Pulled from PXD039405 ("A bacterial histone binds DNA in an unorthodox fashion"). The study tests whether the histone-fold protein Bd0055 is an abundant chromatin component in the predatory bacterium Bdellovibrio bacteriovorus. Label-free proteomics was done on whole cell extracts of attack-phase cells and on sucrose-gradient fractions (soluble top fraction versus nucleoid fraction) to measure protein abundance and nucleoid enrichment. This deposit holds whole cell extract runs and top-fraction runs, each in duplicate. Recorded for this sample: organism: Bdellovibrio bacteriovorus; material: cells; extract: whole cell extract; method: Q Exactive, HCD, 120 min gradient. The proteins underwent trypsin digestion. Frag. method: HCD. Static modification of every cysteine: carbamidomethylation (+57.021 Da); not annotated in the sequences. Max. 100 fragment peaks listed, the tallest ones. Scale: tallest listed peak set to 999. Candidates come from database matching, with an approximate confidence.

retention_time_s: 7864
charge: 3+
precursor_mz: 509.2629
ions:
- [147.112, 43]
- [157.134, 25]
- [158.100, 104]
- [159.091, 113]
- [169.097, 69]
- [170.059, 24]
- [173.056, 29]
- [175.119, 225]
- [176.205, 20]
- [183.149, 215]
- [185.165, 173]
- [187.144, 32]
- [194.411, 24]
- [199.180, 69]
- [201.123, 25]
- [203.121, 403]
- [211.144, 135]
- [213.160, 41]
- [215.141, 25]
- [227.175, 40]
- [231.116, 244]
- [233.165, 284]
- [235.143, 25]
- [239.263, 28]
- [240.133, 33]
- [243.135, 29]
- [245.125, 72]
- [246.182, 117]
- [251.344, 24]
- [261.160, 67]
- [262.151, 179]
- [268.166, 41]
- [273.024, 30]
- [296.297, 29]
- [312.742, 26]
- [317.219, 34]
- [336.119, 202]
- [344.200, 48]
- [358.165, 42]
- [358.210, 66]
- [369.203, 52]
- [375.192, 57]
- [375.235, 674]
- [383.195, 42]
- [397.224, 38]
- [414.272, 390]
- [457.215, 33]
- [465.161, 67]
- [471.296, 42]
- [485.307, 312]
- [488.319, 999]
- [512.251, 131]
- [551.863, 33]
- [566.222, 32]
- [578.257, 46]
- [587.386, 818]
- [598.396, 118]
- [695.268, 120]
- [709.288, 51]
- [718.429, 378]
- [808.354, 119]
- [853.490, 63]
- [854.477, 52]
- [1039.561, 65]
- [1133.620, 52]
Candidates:
  MVYGDELMVIISR (prob. 99%)
Modifications: none | Formula: C67H112N16O20S2 | Calculated mass: 1524.7680 Da | Neutral mass: 1524.767 Da
Peak identities: 175.119 y1+, 262.151 y2+, 375.235 y3+, 488.319 y4+, 587.386 y5+, 718.429 y6+, 231.116 b2+, 566.222 b5+, 695.268 b6+, 808.354 b7+, 245.125 y2-NH3+, 358.210 y3-NH3+, 471.296 y4-NH3+, 203.121 a2+, 173.056 int GD, 185.165 int VI-CO, 199.180 int II-CO, 201.123 int IS, 213.160 int VI, 215.141 int EL-CO, 227.175 int II, 243.135 int EL, 336.119 int YGD, 344.200 int LMV, 465.161 int YGDE
Probable second peptide in the scan: FLPLWDGTIAPAVK (3+, m/z 509.96): 147.112 y1+, 246.182 y2+, 261.160 b2+, 317.219 y3+, 414.272 y4+, 485.307 y5+, 598.396 y6+